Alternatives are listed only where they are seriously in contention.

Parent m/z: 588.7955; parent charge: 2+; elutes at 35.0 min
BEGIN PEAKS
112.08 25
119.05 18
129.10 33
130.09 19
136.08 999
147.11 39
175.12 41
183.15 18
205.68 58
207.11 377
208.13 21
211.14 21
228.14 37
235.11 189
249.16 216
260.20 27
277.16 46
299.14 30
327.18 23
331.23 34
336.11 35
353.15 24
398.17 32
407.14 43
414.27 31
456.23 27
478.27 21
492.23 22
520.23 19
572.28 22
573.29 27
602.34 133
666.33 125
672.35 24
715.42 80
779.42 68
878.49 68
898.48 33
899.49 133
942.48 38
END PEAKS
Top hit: AYYLGMM[Oxidation]ALK (prob. 0.90) / AYYLGM[Oxidation]MALK (prob. 0.05)
Monoisotopic mass: 1175.5719 Da; Matched intensity: 81%; Bond coverage: 7 of 9; Protein: DNA-directed RNA polymerase subunit beta (PF1564, Q8U0M3); Protein positions: 314-323; Neutral mass: 1175.576 Da; Order taken from the database: A1-Y2, G5-M6
Fragment assignments (best match): 147.11 y1 | 260.20 y2 | 331.23 y3 | 478.27 y4 | 666.33 y6 | 779.42 y7 | 942.48 y8 | 235.11 b2 | 398.17 b3 | 129.10 y1-H2O | 130.09 y1-NH3 | 414.27 y4-CH4SO | 602.34 y6-CH4SO | 715.42 y7-CH4SO | 878.49 y8-CH4SO | 207.11 a2 | 249.16 internal-YL-CO | 277.16 internal-YL | 336.11 internal-GMM[Oxidation] | 407.14 internal-GMM[Oxidation]A | 136.08 imm. Y

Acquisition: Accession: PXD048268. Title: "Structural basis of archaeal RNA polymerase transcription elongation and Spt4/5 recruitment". The sample is from Pyrococcus furiosus. The sample: material: His-tag affinity eluate from cell lysate; genotype: His-tagged rpoD (RNA polymerase subunit D); treatment: pulldown bait: His-tagged RNA polymerase; time: 12 hours growth; medium: half-strength SME with yeast extract, peptone, pyruvate; setting: 95 °C, anaerobic. The sample was digested using trypsin. Spectra were acquired on Q Exactive HF.